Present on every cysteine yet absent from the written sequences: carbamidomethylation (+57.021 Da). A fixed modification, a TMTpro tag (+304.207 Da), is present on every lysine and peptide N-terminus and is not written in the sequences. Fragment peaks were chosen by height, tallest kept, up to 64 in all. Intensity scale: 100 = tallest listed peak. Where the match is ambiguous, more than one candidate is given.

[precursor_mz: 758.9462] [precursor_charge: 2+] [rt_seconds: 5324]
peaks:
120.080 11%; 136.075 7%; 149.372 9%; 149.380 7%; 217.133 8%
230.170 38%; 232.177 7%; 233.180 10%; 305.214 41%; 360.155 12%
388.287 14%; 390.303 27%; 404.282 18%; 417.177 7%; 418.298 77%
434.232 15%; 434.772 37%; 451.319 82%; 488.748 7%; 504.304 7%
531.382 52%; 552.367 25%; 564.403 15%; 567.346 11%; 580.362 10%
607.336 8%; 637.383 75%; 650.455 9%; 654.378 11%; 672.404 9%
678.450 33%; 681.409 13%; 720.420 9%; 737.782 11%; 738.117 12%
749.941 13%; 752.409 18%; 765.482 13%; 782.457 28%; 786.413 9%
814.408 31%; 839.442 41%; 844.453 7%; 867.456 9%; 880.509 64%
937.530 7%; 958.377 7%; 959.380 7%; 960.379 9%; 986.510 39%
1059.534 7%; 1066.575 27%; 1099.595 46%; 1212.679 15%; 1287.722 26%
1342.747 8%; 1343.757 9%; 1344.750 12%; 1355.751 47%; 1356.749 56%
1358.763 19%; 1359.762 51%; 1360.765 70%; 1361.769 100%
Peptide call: LLFSDGEK
P(correct): 99%
Competing matches: none close
Formula: C57[13C]14H115N11[15N]4O20; Calculated mass: 1515.8794 Da; Order not shown by the fragments: none
Fragment matches:
m/z 120.080: imm F
m/z 305.214: cleaved tag
m/z 390.303: a1
m/z 418.298: b1
m/z 451.319: y1
m/z 531.382: b2
m/z 580.362: y2
m/z 637.383: y3
m/z 650.455: a3
m/z 678.450: b3
m/z 749.941: precursor-H2O++
m/z 752.409: y4
m/z 765.482: b4
m/z 839.442: y5
m/z 880.509: b5
m/z 937.530: b6
m/z 986.510: y6
m/z 1066.575: b7
m/z 1099.595: y7

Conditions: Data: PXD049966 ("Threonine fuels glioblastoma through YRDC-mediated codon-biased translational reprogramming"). Origin (species): Homo sapiens. The sample: strain: GSC456; material: glioblastoma stem cells; health: glioblastoma; fraction: 04. Peptides were generated by digestion with trypsin. Instrument and fragmentation method: Orbitrap Fusion Lumos, HCD.